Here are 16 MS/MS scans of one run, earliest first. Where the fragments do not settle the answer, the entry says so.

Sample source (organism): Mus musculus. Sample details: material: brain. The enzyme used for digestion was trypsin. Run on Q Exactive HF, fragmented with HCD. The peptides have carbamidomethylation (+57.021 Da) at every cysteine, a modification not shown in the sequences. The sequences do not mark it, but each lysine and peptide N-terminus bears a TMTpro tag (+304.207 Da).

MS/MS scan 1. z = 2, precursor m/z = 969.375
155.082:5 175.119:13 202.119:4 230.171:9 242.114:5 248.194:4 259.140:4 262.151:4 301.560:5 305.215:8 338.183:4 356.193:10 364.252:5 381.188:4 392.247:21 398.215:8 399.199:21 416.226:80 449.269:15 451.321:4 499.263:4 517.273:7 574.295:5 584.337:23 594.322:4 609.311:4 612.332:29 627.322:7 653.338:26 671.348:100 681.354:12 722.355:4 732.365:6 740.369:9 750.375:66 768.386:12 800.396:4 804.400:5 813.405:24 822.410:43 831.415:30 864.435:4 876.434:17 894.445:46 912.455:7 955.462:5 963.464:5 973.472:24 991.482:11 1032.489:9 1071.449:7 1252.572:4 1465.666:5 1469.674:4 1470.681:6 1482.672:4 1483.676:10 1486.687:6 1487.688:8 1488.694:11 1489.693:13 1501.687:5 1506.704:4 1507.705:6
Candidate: SGYS(ph)S(ph)PGS(ph)PGTPGSR (prob. 0.98)
What each peak is:
155.082 → internal-PG
175.119 → y1
242.114 → internal-PGS
262.151 → y2
305.215 → cleaved tag
364.252 → a1
392.247 → b1
398.215 → y4-H2O
399.199 → y4-NH3
416.226 → y4
449.269 → b2
499.263 → y5-H2O
517.273 → y5
574.295 → y6
584.337 → a3
594.322 → b3-H2O
612.332 → b3
653.338 → y7-H2O
671.348 → y7
681.354 → b4-H3PO4
740.369 → y8-H3PO4
894.445 → y10-H3PO4

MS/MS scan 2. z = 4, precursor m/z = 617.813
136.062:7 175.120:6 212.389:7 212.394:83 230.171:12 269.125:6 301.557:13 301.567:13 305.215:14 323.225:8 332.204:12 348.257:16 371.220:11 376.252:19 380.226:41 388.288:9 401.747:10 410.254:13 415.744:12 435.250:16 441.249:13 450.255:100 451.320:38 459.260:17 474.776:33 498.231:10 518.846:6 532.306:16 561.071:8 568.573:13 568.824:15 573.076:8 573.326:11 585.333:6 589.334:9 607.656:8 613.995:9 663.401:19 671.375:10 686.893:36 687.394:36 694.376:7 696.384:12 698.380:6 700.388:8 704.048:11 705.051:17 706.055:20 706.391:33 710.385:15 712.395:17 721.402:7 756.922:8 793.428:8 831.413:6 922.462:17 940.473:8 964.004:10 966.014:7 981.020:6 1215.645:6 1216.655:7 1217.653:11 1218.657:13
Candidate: ASS(ph)ARAS(ph)PVVEERPDK with an M+1 precursor (prob. 0.45) / AS(ph)SARAS(ph)PVVEERPDK with an M+1 precursor (prob. 0.25) / another sequence or form (prob. 0.30)
The peaks do not settle the modification site.
What each peak is for the leading candidate:
305.215 → cleaved tag
332.204 → y3^2+
348.257 → a1
376.252 → b1
380.226 → b5-H3PO4^2+
410.254 → y4^2+
415.744 → b6-H3PO4^2+
451.320 → y1
474.776 → y5^2+
498.231 → internal-ERPD
532.306 → b3-H3PO4
663.401 → y3
686.893 → y9^2+
687.394 → y9^2+ M+1
710.385 → internal-PVVEER
721.402 → y10-H3PO4^2+
756.922 → y11-H3PO4^2+

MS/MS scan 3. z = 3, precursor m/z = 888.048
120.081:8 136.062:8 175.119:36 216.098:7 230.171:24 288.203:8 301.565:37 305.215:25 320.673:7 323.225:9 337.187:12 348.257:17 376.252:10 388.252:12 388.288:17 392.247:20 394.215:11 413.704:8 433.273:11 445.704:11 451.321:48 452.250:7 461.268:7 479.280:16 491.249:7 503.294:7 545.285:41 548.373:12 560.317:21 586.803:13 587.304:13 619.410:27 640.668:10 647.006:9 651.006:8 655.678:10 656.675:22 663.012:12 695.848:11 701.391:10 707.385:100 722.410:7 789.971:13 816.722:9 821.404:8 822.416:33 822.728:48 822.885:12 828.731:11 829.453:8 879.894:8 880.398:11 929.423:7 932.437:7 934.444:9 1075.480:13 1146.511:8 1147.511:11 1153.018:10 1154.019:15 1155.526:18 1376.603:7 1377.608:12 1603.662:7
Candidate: QREQQDT(ph)AES(ph)SDDFGSQLR with an M+1 precursor (prob. 0.35) / QREQQDT(ph)AESS(ph)DDFGSQLR with an M+1 precursor (prob. 0.35) / QREQQDTAES(ph)S(ph)DDFGSQLR with an M+1 precursor (prob. 0.30)
The peaks do not settle the modification site.
What each peak is for the leading candidate:
120.081 → F immonium
175.119 → y1
288.203 → y2
305.215 → cleaved tag
433.273 → b1
503.294 → y4
545.285 → b6^2+
560.317 → y5
586.803 → b7-H3PO4^2+
587.304 → b7-H3PO4^2+ M+1
701.391 → b3-NH3
707.385 → y6
822.416 → y7
829.453 → b4-NH3

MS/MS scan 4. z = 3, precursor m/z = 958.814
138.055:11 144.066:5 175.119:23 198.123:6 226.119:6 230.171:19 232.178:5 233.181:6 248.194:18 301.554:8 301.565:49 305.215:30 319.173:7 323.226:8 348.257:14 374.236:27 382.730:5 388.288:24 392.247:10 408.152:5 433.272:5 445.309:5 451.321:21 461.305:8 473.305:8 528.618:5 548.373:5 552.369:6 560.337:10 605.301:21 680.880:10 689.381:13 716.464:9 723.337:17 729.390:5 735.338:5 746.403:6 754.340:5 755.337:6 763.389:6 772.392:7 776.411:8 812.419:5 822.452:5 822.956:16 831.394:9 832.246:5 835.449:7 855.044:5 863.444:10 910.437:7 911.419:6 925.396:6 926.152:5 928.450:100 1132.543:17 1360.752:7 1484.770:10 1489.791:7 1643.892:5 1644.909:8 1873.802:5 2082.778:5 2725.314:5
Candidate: SVS(ph)ESSPGDSPVKPPEGSSGAAR with an M+1 precursor (prob. 0.55) / S(ph)VSESSPGDSPVKPPEGSSGAAR with an M+1 precursor (prob. 0.15) / SVSESS(ph)PGDSPVKPPEGSSGAAR with an M+1 precursor (prob. 0.15) / SVSES(ph)SPGDSPVKPPEGSSGAAR with an M+1 precursor (prob. 0.10)
The peaks do not settle the modification site.
What each peak is for the leading candidate:
175.119 → y1
305.215 → cleaved tag
392.247 → b1
473.305 → b2-H2O
560.337 → b3-H3PO4
605.301 → y7
680.880 → y11^2+
689.381 → b4-H3PO4
716.464 → internal-SPVK
776.411 → b5-H3PO4
822.452 → y14^2+
822.956 → y14^2+ M+1
831.394 → y9
863.444 → b6-H3PO4
910.437 → y10-H2O
911.419 → y10-NH3
928.450 → y10
1132.543 → b9-H3PO4
1360.752 → y11
1643.892 → y14
1644.909 → y14 M+1

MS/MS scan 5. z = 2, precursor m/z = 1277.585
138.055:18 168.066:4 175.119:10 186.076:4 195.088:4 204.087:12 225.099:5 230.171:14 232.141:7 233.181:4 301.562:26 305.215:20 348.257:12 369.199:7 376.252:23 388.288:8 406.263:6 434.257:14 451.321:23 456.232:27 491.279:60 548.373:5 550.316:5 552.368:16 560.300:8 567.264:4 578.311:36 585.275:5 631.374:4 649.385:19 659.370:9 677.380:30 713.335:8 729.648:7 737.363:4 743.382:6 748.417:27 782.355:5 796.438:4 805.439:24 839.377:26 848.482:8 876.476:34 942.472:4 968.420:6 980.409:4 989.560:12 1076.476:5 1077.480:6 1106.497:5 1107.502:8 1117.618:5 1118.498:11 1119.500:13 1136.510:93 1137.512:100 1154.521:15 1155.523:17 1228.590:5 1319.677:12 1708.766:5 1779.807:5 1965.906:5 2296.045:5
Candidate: ADSVAGAIQSDPAEGS(ph)QESHGR with an M+1 precursor (prob. 0.99)
What each peak is:
175.119 → y1
195.088 → internal-HG
225.099 → internal-SH
232.141 → y2
305.215 → cleaved tag
348.257 → a1
369.199 → y3
376.252 → b1
456.232 → y4
491.279 → b2
550.316 → a3
560.300 → b3-H2O
567.264 → y5-H2O
578.311 → b3
585.275 → y5
649.385 → a4
659.370 → b4-H2O
677.380 → b4
713.335 → y6
748.417 → b5
782.355 → y7-H3PO4
805.439 → b6
839.377 → y8-H3PO4
848.482 → a7
876.476 → b7
968.420 → y9-H3PO4
989.560 → b8
1117.618 → b9
1136.510 → y11-H3PO4
1137.512 → y11-H3PO4 M+1
1319.677 → b11

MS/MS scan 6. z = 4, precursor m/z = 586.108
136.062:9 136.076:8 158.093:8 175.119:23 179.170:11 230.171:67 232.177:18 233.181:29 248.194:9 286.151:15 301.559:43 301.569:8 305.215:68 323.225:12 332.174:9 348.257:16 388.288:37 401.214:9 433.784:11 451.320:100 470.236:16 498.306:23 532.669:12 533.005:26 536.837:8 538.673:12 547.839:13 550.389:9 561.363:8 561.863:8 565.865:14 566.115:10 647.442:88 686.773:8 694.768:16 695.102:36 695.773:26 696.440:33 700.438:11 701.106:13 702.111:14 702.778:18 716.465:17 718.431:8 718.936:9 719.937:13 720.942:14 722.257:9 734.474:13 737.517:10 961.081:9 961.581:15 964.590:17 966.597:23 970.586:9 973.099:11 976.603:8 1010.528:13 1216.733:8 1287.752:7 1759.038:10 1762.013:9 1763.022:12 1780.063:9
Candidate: KEEVKS(ph)PVK with an M+1 precursor (prob. 0.99)
What each peak is:
305.215 → cleaved tag
433.784 → b2^2+
451.320 → y1
498.306 → b3^2+
547.839 → b4^2+
550.389 → y2
561.363 → precursor-H3PO4^4+
647.442 → y3
716.465 → y4-H3PO4
737.517 → b1

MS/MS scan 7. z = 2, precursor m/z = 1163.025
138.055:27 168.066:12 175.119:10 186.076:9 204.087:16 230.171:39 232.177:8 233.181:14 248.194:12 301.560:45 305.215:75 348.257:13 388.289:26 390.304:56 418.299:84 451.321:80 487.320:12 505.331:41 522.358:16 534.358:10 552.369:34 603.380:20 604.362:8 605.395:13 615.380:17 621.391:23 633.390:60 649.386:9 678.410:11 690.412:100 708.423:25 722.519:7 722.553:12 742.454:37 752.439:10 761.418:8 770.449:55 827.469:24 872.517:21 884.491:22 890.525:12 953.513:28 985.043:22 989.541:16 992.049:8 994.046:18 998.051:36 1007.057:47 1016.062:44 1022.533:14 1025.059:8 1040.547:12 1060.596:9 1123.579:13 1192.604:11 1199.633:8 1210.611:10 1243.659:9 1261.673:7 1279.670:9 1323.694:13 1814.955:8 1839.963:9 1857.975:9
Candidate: ISQHGGS(ph)STS(ph)LSS(ph)TK (prob. 0.20) / ISQHGGSS(ph)TS(ph)LSS(ph)TK (prob. 0.20) / ISQHGGS(ph)ST(ph)SLSS(ph)TK (prob. 0.15) / ISQHGGSS(ph)T(ph)SLSS(ph)TK (prob. 0.15) / another sequence or form (prob. 0.30)
The peaks do not settle the modification site.
What each peak is for the leading candidate:
305.215 → cleaved tag
390.304 → a1
418.299 → b1
451.321 → y1
487.320 → b2-H2O
505.331 → b2
534.358 → y2-H2O
552.369 → y2
605.395 → a3
615.380 → b3-H2O
621.391 → y3-H3PO4
633.390 → b3
708.423 → y4-H3PO4
742.454 → a4
752.439 → b4-H2O
770.449 → b4
827.469 → b5
884.491 → b6
953.513 → b7-H3PO4
1040.547 → b8-H3PO4

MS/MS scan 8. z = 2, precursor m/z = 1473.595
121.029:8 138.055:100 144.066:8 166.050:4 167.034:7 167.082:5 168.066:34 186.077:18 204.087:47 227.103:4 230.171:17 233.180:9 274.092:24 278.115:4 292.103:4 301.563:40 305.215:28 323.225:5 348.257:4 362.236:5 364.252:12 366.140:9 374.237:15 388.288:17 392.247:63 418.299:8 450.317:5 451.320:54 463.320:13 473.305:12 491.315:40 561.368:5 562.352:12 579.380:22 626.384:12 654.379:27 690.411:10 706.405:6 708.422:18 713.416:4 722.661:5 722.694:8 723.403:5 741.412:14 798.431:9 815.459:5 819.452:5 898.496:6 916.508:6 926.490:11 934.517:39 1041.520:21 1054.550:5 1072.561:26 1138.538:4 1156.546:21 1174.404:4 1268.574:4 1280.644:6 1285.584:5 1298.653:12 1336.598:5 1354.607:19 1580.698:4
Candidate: SVYSGQDDES(ph)PES(ph)S(ph)PEEQK (prob. 0.95)
What each peak is:
227.103 → internal-PE
305.215 → cleaved tag
364.252 → a1
392.247 → b1
451.320 → y1
463.320 → a2
473.305 → b2-H2O
491.315 → b2
561.368 → y2-H2O
562.352 → y2-NH3
579.380 → y2
626.384 → a3
654.379 → b3
690.411 → y3-H2O
708.422 → y3
713.416 → a4
723.403 → b4-H2O
741.412 → b4
798.431 → b5
819.452 → y4-H2O
898.496 → a6
916.508 → y5-H2O
926.490 → b6
934.517 → y5
1041.520 → b7
1138.538 → b8-H2O
1156.546 → b8
1285.584 → b9
1354.607 → b10-H3PO4
1580.698 → b12-H3PO4

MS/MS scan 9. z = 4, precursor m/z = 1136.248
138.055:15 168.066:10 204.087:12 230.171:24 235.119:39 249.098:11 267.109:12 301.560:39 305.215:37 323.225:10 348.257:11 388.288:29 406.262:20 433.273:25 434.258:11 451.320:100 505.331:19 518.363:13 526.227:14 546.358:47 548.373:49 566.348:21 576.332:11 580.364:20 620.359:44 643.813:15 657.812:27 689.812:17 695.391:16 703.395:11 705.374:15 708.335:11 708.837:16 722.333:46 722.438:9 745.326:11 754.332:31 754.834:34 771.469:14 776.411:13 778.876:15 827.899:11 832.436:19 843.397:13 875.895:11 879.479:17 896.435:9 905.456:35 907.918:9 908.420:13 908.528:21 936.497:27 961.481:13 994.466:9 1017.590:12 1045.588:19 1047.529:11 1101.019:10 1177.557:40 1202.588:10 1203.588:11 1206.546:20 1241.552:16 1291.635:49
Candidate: TVDM(ox)EETDHEIEEPGAGQDEGES(ph)PHEPEEGPSEDK with an M+2 precursor (prob. 0.85) / another sequence or form (prob. 0.15)
What each peak is:
305.215 → cleaved tag
406.262 → b1
451.320 → y1
505.331 → b2
526.227 → internal-PGAGQD
566.348 → y2
620.359 → b3
689.812 → b9^2+
695.391 → y3
703.395 → b4-CH4SO
745.326 → b10-H2O^2+
754.332 → b10^2+
754.834 → b10^2+ M+1
827.899 → y12^2+
832.436 → b5-CH4SO
879.479 → y5
896.435 → b5
936.497 → y6
961.481 → b6-CH4SO
1047.529 → y7-H2O
1177.557 → y8-NH3
1241.552 → b8
1291.635 → y9

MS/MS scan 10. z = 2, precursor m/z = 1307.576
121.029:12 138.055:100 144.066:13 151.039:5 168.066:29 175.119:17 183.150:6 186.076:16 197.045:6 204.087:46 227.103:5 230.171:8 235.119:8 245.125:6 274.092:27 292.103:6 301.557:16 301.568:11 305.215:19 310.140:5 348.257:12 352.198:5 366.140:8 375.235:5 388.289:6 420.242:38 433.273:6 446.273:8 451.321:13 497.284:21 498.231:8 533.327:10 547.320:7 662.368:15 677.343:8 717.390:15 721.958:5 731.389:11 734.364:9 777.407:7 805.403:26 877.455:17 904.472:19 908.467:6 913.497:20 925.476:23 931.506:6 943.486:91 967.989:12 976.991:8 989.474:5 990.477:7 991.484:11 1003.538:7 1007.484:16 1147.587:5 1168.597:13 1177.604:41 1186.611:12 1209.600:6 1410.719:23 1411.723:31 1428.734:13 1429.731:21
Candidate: DLESLS(ph)PREDPEM(ox)S(ph)TALSR with an M+1 precursor (prob. 0.45) / DLES(ph)LSPREDPEM(ox)S(ph)TALSR with an M+1 precursor (prob. 0.35) / another sequence or form (prob. 0.20)
The peaks do not settle the modification site.
What each peak is for the leading candidate:
175.119 → y1
245.125 → y2-NH3
305.215 → cleaved tag
375.235 → y3
420.242 → b1
446.273 → y4
533.327 → b2
547.320 → y5
662.368 → b3
731.389 → b4-H2O
931.506 → b6-H3PO4
989.474 → y9-H3PO4
990.477 → y9-H3PO4 M+1
1428.734 → b10-H3PO4
1429.731 → b10-H3PO4 M+1

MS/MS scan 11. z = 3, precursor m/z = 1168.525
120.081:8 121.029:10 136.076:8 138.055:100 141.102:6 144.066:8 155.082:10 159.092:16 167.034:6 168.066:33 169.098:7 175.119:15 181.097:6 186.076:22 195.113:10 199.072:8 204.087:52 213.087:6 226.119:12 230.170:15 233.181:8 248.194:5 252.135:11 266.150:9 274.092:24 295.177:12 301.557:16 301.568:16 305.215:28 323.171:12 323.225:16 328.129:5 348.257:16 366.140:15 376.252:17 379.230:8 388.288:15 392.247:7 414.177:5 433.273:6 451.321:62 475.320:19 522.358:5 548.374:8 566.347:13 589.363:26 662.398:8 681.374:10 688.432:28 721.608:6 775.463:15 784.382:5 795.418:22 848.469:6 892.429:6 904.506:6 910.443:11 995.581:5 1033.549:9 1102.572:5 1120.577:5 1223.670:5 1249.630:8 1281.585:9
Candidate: AVNVSEESEWTENS(ph)FQGGQEDGGDDK with an M+1 precursor (prob. 0.55) / AVNVSEESEWT(ph)ENSFQGGQEDGGDDK with an M+1 precursor (prob. 0.45)
The peaks do not settle the modification site.
What each peak is for the leading candidate:
120.081 → F immonium
159.092 → W immonium
305.215 → cleaved tag
348.257 → a1
376.252 → b1
451.321 → y1
475.320 → b2
566.347 → y2
589.363 → b3
681.374 → y3
688.432 → b4
775.463 → b5
795.418 → y5
892.429 → y6-H2O
904.506 → b6
910.443 → y6
1033.549 → b7
1102.572 → b8-H2O
1120.577 → b8
1249.630 → b9
1281.585 → y10

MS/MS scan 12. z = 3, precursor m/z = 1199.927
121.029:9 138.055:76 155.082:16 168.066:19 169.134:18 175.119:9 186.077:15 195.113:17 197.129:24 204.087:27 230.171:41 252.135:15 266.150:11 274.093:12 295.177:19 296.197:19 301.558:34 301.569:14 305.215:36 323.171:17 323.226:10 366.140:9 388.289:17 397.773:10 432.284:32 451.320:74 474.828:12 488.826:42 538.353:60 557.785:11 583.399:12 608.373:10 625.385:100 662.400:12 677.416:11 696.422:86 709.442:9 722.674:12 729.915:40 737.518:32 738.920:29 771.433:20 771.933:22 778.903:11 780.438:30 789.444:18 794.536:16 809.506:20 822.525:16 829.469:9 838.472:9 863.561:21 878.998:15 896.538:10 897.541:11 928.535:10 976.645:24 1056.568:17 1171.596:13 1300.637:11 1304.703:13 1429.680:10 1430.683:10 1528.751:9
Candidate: KGS(ph)ISSTQDT(ph)PVVVEEDCSLASSK with an M+1 precursor (prob. 0.55) / KGS(ph)ISS(ph)TQDTPVVVEEDCSLASSK with an M+1 precursor (prob. 0.15) / KGS(ph)ISST(ph)QDTPVVVEEDCSLASSK with an M+1 precursor (prob. 0.10) / KGS(ph)IS(ph)STQDTPVVVEEDCSLASSK with an M+1 precursor (prob. 0.10)
The peaks do not settle the modification site.
What each peak is for the leading candidate:
169.134 → internal-PV-CO
197.129 → internal-PV
296.197 → internal-PVV
305.215 → cleaved tag
397.773 → b2^2+
432.284 → b3-H3PO4^2+
451.320 → y1
488.826 → b4-H3PO4^2+
538.353 → y2
625.385 → y3
696.422 → y4
737.518 → b1
794.536 → b2
809.506 → y5
863.561 → b3-H3PO4
896.538 → y6
897.541 → y6 M+1
976.645 → b4-H3PO4
1056.568 → y7
1171.596 → y8
1300.637 → y9
1429.680 → y10
1430.683 → y10 M+1
1528.751 → y11

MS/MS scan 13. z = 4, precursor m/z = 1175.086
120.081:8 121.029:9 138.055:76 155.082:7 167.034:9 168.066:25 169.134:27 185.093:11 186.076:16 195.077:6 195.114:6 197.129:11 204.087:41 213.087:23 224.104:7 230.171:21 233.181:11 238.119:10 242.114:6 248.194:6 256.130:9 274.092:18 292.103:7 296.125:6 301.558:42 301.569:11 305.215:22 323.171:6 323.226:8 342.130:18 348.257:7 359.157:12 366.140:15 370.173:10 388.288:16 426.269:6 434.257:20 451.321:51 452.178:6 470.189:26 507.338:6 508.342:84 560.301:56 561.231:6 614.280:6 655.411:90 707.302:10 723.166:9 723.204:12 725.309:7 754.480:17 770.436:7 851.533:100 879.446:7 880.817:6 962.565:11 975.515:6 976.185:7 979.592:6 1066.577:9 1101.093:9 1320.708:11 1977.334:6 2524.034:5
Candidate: EGS(ph)PLKEESLAREDSPLGS(ph)PGSQPGTPDEQPVFGK with an M+2 precursor (prob. 0.35) / EGS(ph)PLKEESLAREDS(ph)PLGSPGSQPGTPDEQPVFGK with an M+2 precursor (prob. 0.30) / EGS(ph)PLKEESLAREDSPLGSPGSQPGT(ph)PDEQPVFGK with an M+2 precursor (prob. 0.15) / EGS(ph)PLKEESLAREDSPLGSPGS(ph)QPGTPDEQPVFGK with an M+2 precursor (prob. 0.05) / another sequence or form (prob. 0.15)
The peaks do not settle the modification site.
What each peak is for the leading candidate:
120.081 → F immonium
155.082 → internal-PG
169.134 → internal-PV-CO
185.093 → internal-SP
197.129 → internal-PV
213.087 → internal-PD
224.104 → internal-PGS-H2O
238.119 → internal-PGT-H2O
242.114 → internal-PGS
256.130 → internal-PGT
305.215 → cleaved tag
342.130 → internal-PDE
370.173 → internal-PGSQ
426.269 → y5^2+
434.257 → b1
451.321 → y1
470.189 → internal-PDEQ
508.342 → y2
560.301 → b3-H3PO4
655.411 → y3
754.480 → y4
770.436 → b5-H3PO4
851.533 → y5
962.565 → y6-NH3
979.592 → y6
1066.577 → b14-H3PO4^2+
1320.708 → y9

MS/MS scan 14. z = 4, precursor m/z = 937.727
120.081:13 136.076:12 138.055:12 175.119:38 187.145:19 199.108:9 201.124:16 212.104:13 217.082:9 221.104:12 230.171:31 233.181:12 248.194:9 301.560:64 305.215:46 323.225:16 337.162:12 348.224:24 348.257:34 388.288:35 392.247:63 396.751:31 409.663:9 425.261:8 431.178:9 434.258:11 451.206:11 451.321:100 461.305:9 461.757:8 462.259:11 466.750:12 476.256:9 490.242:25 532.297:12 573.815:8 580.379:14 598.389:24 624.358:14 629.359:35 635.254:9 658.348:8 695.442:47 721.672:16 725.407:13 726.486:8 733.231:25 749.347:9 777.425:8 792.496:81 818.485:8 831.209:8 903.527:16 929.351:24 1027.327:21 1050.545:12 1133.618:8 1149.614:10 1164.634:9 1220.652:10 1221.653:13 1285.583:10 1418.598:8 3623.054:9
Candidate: SPAS(ph)PSHLTHFKPLT(ph)PDQDEPPFK with an M+2 precursor (prob. 0.45) / SPAS(ph)PSHLT(ph)HFKPLTPDQDEPPFK with an M+2 precursor (prob. 0.30) / SPAS(ph)PS(ph)HLTHFKPLTPDQDEPPFK with an M+2 precursor (prob. 0.10) / another sequence or form (prob. 0.15)
The peaks do not settle the modification site.
What each peak is for the leading candidate:
120.081 → F immonium
305.215 → cleaved tag
348.224 → y3^2+
392.247 → b1
396.751 → y4^2+
451.321 → y1
461.305 → a2
532.297 → b8-H3PO4^2+
573.815 → y7-H2O^2+
580.379 → y2-H2O
598.389 → y2
629.359 → b4-H3PO4
695.442 → y3
792.496 → y4
818.485 → internal-THFK
903.527 → y5-H2O
1164.634 → y7

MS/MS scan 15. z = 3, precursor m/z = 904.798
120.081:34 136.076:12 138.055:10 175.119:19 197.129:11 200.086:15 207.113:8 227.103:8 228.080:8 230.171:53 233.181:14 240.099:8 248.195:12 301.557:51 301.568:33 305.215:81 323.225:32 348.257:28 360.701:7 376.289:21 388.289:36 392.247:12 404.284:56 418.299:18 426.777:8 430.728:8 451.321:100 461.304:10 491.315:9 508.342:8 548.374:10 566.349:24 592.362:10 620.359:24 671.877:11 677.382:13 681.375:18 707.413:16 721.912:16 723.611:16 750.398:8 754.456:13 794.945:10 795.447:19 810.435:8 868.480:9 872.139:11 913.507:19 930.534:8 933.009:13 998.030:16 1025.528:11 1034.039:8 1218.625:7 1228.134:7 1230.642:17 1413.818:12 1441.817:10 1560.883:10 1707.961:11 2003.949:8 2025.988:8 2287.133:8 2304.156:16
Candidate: VSEGPRPFAPVFFQS(ph)DDK with an M+1 precursor (prob. 0.99)
What each peak is:
120.081 → F immonium
305.215 → cleaved tag
376.289 → a1
404.284 → b1
451.321 → y1
491.315 → b2
566.349 → y2
592.362 → a3
620.359 → b3
671.877 → b10^2+
677.382 → b4
681.375 → y3
750.398 → y4-H3PO4
794.945 → b12^2+
795.447 → b12^2+ M+1
868.480 → b13^2+
913.507 → b6-NH3
930.534 → b6
1025.528 → y6-H3PO4
1413.818 → a11
1441.817 → b11

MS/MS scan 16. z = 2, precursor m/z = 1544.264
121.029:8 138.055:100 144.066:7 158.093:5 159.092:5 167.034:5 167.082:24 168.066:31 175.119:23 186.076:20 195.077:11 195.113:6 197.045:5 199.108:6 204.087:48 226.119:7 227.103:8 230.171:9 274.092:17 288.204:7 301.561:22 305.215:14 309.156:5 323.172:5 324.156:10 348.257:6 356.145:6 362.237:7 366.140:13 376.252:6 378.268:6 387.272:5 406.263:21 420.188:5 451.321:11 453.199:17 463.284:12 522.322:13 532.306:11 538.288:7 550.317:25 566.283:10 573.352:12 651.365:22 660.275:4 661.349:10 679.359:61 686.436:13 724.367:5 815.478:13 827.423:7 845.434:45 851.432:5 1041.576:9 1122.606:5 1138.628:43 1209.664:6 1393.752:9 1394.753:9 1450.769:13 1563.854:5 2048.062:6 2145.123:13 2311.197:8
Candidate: TGSEPS(ph)PPQGGGSLGPSAPPEEIWVLR with an M+1 precursor (prob. 0.85) / TGSEPS(ph)PPQ(deam)GGGSLGPSAPPEEIWVLR (prob. 0.10)
Either deamidation, or the instrument picked a heavier isotope.
What each peak is for the leading candidate:
158.093 → y1-NH3
159.092 → W immonium
175.119 → y1
195.113 → internal-PP
199.108 → internal-EP-CO
226.119 → internal-PQ
227.103 → internal-EP
288.204 → y2
305.215 → cleaved tag
323.172 → internal-PPQ
324.156 → internal-PPE
356.145 → internal-PEE
378.268 → a1
387.272 → y3
406.263 → b1
453.199 → internal-PPEE
463.284 → b2
522.322 → a3
532.306 → b3-H2O
550.317 → b3
566.283 → internal-PPEEI
573.352 → y4
651.365 → a4
661.349 → b4-H2O
679.359 → b4
686.436 → y5
815.478 → y6
845.434 → b6-H3PO4
1041.576 → y8
1138.628 → y9
1209.664 → y10
1393.752 → y12
1394.753 → y12 M+1
1450.769 → y13
1563.854 → y14